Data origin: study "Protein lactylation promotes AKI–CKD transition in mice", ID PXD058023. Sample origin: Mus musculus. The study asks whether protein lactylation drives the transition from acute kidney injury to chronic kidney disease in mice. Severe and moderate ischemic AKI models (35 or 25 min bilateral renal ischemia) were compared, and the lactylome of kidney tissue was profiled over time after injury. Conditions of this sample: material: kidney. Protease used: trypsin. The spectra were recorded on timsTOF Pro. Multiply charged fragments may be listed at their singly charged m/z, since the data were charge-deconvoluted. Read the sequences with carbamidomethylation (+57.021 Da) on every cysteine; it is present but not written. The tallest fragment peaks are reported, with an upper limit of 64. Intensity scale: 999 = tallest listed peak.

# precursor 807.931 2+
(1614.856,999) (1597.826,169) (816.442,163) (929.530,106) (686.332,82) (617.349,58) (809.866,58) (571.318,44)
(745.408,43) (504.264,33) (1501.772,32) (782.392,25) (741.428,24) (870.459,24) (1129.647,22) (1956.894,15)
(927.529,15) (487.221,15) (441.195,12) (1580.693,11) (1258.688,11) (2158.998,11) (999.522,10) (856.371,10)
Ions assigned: 504.264 -> y4, 617.349 -> y5 +L, 745.408 -> y6 +Q, 816.442 -> y7 +A, 929.530 -> y8 +I, 1129.647 -> y9 +K(lac), 1258.688 -> y10 +E, 1501.772 -> y12 +NE, 686.332 -> b5, 870.459 -> b7 +IA, 782.392 -> b6-NH3, 1614.856 -> prec
Assignment: LNEEK(lac)IAQLEEVK
Probability correct: 75%
Not ruled out: none